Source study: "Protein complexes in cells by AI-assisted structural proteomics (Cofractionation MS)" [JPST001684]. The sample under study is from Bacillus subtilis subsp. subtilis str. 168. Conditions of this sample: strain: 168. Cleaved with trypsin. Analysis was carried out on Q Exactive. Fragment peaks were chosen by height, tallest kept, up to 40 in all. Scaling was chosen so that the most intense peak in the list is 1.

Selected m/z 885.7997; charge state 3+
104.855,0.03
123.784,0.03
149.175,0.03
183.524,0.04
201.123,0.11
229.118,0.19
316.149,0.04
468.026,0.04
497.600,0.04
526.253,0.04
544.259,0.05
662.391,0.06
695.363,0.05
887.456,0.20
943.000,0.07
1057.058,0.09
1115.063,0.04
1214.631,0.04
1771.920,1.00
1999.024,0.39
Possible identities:
#1 IDLSDLNIPAVDVEIRDDTVSSLR (0.90)
Mods: none
Chemical formula: C113H191N31O42
Calculated monoisotopic mass: 2654.3763 Da
Mass error: +0.4 ppm
Bond coverage: 7 of 23
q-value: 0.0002
Stretches of unproven order: I1-D2, L3-D5, P9-D12, V13-D18, T19-R24
Ion assignments: 1771.920 -> y16 | 1999.024 -> y18 | 229.118 -> b2 | 201.123 -> a2 | 943.000 -> y17++ | 662.391 -> y6 | 544.259 -> b5 | 695.363 -> y12++ | 526.253 -> b5-H2O | 316.149 -> DLS internal